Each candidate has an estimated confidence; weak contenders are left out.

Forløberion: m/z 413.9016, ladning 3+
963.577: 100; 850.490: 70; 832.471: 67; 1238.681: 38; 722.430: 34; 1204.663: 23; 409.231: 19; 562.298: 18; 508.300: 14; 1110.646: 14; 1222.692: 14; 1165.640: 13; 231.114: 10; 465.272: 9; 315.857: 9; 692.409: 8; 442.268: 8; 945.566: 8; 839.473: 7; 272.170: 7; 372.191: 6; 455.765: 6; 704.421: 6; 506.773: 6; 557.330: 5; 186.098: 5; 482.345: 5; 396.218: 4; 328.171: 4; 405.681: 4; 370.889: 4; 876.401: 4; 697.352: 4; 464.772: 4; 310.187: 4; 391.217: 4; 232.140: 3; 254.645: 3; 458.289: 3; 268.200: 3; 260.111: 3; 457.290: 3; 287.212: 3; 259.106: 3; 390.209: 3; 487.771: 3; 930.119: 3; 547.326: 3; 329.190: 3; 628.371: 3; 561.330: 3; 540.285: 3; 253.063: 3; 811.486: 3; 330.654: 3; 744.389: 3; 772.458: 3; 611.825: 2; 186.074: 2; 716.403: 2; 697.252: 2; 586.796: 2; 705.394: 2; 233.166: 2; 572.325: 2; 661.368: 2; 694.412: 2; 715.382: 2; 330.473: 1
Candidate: EFLQK[hydroxyisobutyryl]VHPR
How sure: 90%
Mods: hydroxyisobutyrylation on K5
Calculated monoisotopic mass: 1238.6772 Da
Error: +4.7 ppm
Explained intensity: 43%
Cleavages seen: 7 of 8
Species: Mus musculus
Identified fragments: y2 +PR at 272.170, y3 +H at 409.231, y4 +V at 508.300, y5 +K[hydroxyisobutyryl] at 722.430, y6 +Q at 850.490, y7 +L at 963.577, y8 +F at 1110.646, b3 +EFL at 390.209, b2-H2O at 259.106, b3-H2O at 372.191, int QK[hydroxyisobutyryl]V at 442.268

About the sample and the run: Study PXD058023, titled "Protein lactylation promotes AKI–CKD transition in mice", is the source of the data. In terms of species, the sample is from Mus musculus. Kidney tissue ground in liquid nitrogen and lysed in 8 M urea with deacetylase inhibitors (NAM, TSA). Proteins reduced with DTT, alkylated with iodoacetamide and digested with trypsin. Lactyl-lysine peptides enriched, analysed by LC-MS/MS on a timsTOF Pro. Sample details: material: kidney. The enzyme used for digestion was trypsin. Measurements were performed with timsTOF Pro as the instrument. Fragments with a clear isotope pattern were recalculated as singly charged ions.